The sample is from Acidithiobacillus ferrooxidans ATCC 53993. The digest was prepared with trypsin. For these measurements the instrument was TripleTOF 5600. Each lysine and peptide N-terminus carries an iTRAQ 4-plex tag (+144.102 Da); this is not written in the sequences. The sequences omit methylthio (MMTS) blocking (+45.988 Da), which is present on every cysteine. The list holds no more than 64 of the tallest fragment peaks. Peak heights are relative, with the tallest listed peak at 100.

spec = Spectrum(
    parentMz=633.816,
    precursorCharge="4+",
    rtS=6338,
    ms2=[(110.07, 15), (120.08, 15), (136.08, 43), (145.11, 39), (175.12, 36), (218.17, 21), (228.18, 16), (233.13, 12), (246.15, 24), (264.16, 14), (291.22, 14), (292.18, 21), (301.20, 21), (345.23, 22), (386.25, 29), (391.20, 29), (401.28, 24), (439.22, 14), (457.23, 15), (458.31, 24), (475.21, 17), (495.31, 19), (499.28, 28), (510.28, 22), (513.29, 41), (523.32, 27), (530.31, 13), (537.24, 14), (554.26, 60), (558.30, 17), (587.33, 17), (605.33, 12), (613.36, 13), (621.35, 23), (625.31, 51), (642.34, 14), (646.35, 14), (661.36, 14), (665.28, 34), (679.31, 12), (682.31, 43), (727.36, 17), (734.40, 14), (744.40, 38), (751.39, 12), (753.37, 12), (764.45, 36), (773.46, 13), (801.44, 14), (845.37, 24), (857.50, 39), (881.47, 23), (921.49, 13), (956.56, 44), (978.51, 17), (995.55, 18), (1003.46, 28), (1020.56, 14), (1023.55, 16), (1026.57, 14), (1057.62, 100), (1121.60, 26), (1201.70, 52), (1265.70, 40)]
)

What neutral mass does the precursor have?
First m/z − 1.00728, then × 4: 2531.235 Da.

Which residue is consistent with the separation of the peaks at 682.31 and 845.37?
A difference of 163.06 is observed; it matches tyrosine (Y), residue mass 163.06.

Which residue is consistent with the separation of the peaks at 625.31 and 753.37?
The spacing comes out at 128.06. That corresponds to glutamine (Q), residue mass 128.06.

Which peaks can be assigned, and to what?
175.12 y1 | 391.20 y3 | 554.26 y4 | 682.31 y5 | 845.37 y6 | 1003.46 y8 | 292.18 b1 | 510.28 b3 | 625.31 b4 | 753.37 b5 | 513.29 b6++ | 665.28 y5-NH3 | 587.33 internal-ADQK | 120.08 F immonium | 136.08 Y immonium

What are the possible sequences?
FFADQKPFPYGTYQYTDR
Confidence in the match: confident
Probable co-eluting peptide: TVLM(ox)MELIR (2+, m/z 633.36): 345.23 b2 | 458.31 b3 | 921.49 y7 | 978.51 b7 | 1020.56 y8